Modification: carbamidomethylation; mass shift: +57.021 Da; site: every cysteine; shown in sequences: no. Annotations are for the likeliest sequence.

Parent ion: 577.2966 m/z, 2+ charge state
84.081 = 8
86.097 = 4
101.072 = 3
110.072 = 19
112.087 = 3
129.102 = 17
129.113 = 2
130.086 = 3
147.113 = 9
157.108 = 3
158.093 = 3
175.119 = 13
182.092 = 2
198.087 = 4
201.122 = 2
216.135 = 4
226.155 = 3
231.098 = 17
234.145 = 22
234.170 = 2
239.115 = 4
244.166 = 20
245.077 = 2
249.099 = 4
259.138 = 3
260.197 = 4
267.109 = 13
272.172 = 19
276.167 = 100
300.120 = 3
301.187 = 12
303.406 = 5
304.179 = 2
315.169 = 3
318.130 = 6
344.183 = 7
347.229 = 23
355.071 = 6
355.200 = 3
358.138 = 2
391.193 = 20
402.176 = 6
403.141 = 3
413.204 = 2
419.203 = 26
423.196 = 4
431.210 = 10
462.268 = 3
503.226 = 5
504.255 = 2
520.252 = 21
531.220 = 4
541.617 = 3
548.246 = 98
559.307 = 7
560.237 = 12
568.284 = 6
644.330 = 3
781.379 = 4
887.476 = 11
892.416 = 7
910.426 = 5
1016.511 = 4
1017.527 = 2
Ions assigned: 147.113 [y1], 244.166 [y2], 887.476 [y8], 1016.511 [y9], 267.109 [b2], 423.196 [b4], 781.379 [b7], 391.193 [b7++], 910.426 [b8], 129.102 [y1-H2O], 130.086 [y1-NH3], 226.155 [y2-H2O], 355.200 [y3-H2O], 249.099 [b2-H2O], 892.416 [b8-H2O], 239.115 [a2], 568.284 [precursor-H2O++], 84.081 [imm. K-NH3], 110.072 [imm. H]
Possible peptides:
1. HEGVTEKEPK (99%)
Molecular formula: C49H80N14O18 | Calculated monoisotopic mass: 1152.5775 Da | Matched intensity: 25% | Cleavages seen: 6 of 9 | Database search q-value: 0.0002 | Protein: Zinc finger protein 280C (ZNF280C, Q8ND82) | Location: 302-311 | Observed mass: 1152.579 Da

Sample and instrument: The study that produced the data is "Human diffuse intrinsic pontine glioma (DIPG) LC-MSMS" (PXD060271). Source species: Homo sapiens. Protein digestion was performed with trypsin. Fragmentation by HCD; spectra measured on Q Exactive HF.